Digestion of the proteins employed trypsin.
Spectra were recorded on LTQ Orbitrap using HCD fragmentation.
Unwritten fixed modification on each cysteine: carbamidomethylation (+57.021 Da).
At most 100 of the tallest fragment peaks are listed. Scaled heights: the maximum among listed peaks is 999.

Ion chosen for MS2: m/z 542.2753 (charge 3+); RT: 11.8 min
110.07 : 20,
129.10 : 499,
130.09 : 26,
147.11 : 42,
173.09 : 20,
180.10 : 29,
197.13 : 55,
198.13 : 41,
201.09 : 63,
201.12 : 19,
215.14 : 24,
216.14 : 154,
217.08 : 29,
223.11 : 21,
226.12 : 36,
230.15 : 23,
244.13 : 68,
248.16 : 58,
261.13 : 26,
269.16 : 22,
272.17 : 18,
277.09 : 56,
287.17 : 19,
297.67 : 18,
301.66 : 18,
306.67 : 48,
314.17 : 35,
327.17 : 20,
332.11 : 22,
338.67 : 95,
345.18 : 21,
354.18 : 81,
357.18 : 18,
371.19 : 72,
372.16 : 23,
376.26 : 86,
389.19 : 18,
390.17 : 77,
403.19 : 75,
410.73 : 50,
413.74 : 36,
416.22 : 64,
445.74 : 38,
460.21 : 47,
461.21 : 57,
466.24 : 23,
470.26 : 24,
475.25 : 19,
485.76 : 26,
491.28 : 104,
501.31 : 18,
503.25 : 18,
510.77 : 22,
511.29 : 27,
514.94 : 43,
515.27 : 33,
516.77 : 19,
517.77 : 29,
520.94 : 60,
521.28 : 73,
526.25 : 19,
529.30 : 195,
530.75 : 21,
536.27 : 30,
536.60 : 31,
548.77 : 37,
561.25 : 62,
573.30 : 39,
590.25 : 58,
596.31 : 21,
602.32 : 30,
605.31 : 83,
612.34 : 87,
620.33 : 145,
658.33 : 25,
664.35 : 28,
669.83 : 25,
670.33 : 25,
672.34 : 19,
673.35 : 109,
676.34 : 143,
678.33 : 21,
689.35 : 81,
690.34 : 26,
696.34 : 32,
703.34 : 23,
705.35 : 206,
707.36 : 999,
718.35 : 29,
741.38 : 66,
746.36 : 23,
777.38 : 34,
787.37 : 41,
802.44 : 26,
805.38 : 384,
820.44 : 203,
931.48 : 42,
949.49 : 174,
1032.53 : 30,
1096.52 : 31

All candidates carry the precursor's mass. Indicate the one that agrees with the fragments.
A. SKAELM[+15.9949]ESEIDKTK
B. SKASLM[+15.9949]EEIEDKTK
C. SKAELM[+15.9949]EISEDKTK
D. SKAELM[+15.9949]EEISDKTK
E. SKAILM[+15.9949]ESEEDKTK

Option C: SKAELM[+15.9949]EISEDKTK. Matches among the b and y ions: 21 for A, 10 for B, 24 for C, 21 for D and 10 for E.

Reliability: 0.99
Fragment assignments: y1 147.11, y2 248.16, y3 376.26, y4 491.28, y5 620.33, y6 707.36, y6++ 354.18, y7 820.44, y7++ 410.73, y8 949.49, y9 1096.52, y9++ 548.77, y10++ 605.31, y11++ 669.83, y12++ 705.35, b2 216.14, b3 287.17, b4 416.22, b5 529.30, b6 676.34, b6++ 338.67, b7 805.38, b7++ 403.19, b9++ 503.25, y1-H2O 129.10, y1-NH3 130.09, y2-H2O 230.15, y5-H2O 602.32, y5-H2O++ 301.66, y6-H2O 689.35, y6-H2O++ 345.18, y7-H2O 802.44, y8-H2O 931.48, y8-H2O++ 466.24, y10-H2O++ 596.31, y12-CH4SO++ 673.35, y12-H2O++ 696.34, b2-H2O 198.13, b3-H2O 269.16, b5-H2O 511.29, b6-CH4SO 612.34, b6-H2O 658.33, b7-CH4SO 741.38, b7-H2O 787.37, a5 501.31, a7 777.38, precursor-CH4SO+++ 520.94, precursor-H2O+++ 536.27, precursor-NH3+++ 536.60, internal AE-CO 173.09, internal AE 201.09, internal IS 201.12, internal SE 217.08, internal DK 244.13, internal LM[+15.9949] 261.13, internal M[+15.9949]E 277.09, internal AEL 314.17, internal SED 332.11, internal ELM[+15.9949]-H2O 372.16, internal ELM[+15.9949] 390.17, internal SEDK 460.21, internal AELM[+15.9949] 461.21, precursor-CH4SO+++ M+1 521.28, y11++ M+1 670.33